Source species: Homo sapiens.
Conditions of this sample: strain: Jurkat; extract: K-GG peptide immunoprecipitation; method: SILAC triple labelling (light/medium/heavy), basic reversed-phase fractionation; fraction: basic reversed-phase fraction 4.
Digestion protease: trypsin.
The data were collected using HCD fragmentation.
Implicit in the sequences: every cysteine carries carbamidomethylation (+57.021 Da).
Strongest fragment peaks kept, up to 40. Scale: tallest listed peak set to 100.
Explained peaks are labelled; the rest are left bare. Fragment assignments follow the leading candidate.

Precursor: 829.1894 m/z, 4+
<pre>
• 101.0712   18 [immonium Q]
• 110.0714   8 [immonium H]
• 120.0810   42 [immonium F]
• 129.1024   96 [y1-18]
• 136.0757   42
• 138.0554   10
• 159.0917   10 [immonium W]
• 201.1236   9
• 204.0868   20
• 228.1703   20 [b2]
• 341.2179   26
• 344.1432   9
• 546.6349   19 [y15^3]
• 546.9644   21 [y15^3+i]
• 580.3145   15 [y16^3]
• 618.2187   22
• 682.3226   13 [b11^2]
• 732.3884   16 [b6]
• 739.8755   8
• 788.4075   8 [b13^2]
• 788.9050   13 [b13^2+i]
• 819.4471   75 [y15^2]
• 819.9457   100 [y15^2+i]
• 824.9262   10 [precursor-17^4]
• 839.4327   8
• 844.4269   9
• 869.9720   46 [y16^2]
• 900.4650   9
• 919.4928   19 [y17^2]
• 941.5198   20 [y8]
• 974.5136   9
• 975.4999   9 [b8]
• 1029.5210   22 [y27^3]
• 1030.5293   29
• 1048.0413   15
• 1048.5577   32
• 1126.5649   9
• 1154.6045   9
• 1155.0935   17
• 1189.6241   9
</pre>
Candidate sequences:
* VKFEDIKDWSDLVTPQGIMGIFAKPDHVK | 0.90
Calculated mass: 3312.7217 Da; Mass error: +2.1 ppm; Cleavages seen: 8 of 28; From protein: rRNA methyltransferase 3, mitochondrial (MRM3, Q9HC36); Protein positions: 168-196; Species: Homo sapiens; Precursor neutral mass: 3312.728 Da; Stretches of unproven order: V1-K2, F3-I6, K7-D8, W9-D11, P15-I21, F22-K29